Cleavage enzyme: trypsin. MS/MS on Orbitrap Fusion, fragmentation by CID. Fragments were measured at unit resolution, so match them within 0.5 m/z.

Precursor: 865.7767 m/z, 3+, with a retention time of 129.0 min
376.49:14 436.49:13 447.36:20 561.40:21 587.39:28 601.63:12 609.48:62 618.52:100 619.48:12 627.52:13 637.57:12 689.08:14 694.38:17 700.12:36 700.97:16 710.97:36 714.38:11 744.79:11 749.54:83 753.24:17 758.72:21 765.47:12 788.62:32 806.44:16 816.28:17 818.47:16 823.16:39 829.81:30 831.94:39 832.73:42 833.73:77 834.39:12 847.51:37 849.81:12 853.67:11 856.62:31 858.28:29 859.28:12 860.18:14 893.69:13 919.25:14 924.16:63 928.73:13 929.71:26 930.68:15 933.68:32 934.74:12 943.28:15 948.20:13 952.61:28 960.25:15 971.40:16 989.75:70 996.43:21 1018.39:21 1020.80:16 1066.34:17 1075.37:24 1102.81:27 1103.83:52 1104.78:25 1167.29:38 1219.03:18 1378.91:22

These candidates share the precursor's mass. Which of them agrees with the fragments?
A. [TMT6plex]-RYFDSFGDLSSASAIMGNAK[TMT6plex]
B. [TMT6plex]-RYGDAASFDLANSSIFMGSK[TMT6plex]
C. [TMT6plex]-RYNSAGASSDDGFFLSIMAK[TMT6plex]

Answer A: [TMT6plex]-RYFDSFGDLSSASAIMGNAK[TMT6plex]. Count the b and y ions that match: 18 for A, 3 for B and 6 for C.

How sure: 99%
What each peak is:
376.49	y1+
447.36	y2+
561.40	y3+
609.48	b8++
618.52	y4+
619.48	y4+ 13C
749.54	y5+
753.24	b11++
788.62	b12++
823.16	b13-H2O++
831.94	b13++
849.81	y15++
860.18	prec-H2O+++
924.16	b15++
933.68	y7+
934.74	y7+ 13C
989.75	b16++
1018.39	b17++
1020.80	y8+
1066.34	b18-H2O++
1075.37	b18++
1102.81	b7+
1378.91	y12+